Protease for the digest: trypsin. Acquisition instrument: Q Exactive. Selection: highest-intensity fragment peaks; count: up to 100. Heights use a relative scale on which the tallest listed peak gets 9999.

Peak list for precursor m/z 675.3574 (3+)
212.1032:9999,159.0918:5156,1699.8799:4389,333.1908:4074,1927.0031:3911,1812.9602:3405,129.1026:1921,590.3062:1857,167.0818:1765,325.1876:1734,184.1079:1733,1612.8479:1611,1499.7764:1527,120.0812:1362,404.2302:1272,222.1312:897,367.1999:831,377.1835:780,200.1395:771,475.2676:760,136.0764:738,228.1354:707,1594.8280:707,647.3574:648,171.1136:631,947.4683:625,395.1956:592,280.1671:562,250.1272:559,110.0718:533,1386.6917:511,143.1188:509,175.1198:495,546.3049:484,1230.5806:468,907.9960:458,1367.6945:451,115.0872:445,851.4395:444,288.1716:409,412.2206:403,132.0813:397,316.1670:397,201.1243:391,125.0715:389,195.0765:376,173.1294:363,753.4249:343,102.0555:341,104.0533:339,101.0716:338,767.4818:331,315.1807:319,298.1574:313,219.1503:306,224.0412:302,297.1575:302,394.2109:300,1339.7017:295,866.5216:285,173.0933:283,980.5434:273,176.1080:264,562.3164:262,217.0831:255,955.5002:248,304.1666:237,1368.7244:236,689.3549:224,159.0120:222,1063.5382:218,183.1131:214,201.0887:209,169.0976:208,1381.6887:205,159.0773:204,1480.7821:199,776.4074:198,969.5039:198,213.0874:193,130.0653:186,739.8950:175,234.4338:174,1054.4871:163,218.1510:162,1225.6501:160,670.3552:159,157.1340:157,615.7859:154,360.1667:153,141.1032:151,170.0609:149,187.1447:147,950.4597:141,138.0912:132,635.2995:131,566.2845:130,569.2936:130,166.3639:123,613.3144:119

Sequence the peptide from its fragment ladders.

The precursor ion (m/z 675.3574, charge 3+) has a neutral mass of 2023.050 Da.

y series read C-terminus first; origin at water plus a proton (19.018):
y2 333.1908: +314.1730 = possibly K + W
y3 404.2302: +71.0394 = A
y4 475.2676: +71.0374 = A
y5 546.3049: +71.0373 = A
y6 647.3574: +101.0525 = T
y7 776.4074: +129.0500 = E
y9 947.4683: +171.0609 = possibly G + N
y? 1230.5806: +283.1123 = possibly P + W
y? 1386.6917: +156.1111 = R
y? 1499.7764: +113.0847 = L/I
y? 1612.8479: +113.0715 = L/I
y? 1699.8799: +87.0320 = S
y? 1812.9602: +113.0803 = L/I
y? 1927.0031: +114.0429 = N
Remaining mass between the last y ion and MH+: 97.05 = P

b series read N-terminus first; origin at a proton (1.007):
b2 212.1032: +211.0959 = possibly N + P
b3 325.1876: +113.0844 = L/I
b4 412.2206: +87.0330 = S

Putting the steps together: PNLSLLR{283.1123}{171.0609}ETAAA{314.1730}. This is not a full sequence. Mass does not tell L from I, so L stands for either.

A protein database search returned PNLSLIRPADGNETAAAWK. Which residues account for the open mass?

283.1123 Da is PAD, whose residues add up to 283.117.
171.0609 Da is GN, whose residues add up to 171.064.
314.1730 Da is WK, whose residues add up to 314.174.
Its calculated mass is 2023.049 Da, and the precursor gives 2023.050.

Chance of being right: 99%
Fragment assignments: 333.1908 -> y2 +WK, 404.2302 -> y3 +A, 475.2676 -> y4 +A, 546.3049 -> y5 +A, 647.3574 -> y6 +T, 776.4074 -> y7 +E, 947.4683 -> y9 +GN, 1230.5806 -> y12 +PAD, 615.7859 -> y12(2+), 1386.6917 -> y13 +R, 1499.7764 -> y14 +I, 1612.8479 -> y15 +L, 1699.8799 -> y16 +S, 1812.9602 -> y17 +L, 1927.0031 -> y18 +N, 212.1032 -> b2 +PN, 325.1876 -> b3 +L, 412.2206 -> b4 +S, 689.3549 -> b13(2+), 739.8950 -> b14(2+) +T, 129.1026 -> y1-H2O, 315.1807 -> y2-H2O, 316.1670 -> y2-NH3, 1594.8280 -> y15-H2O, 955.5002 -> y18-NH3(2+), 195.0765 -> b2-NH3, 394.2109 -> b4-H2O, 395.1956 -> b4-NH3, 184.1079 -> a2, 141.1032 -> internal PA-CO, 169.0976 -> internal PA, 173.0933 -> internal TA, 173.1294 -> internal LS-CO, 183.1131 -> internal LS-H2O, 200.1395 -> internal NL-CO, 201.1243 -> internal LS, 228.1354 -> internal NL, 102.0555 -> E immonium, 159.0918 -> W immonium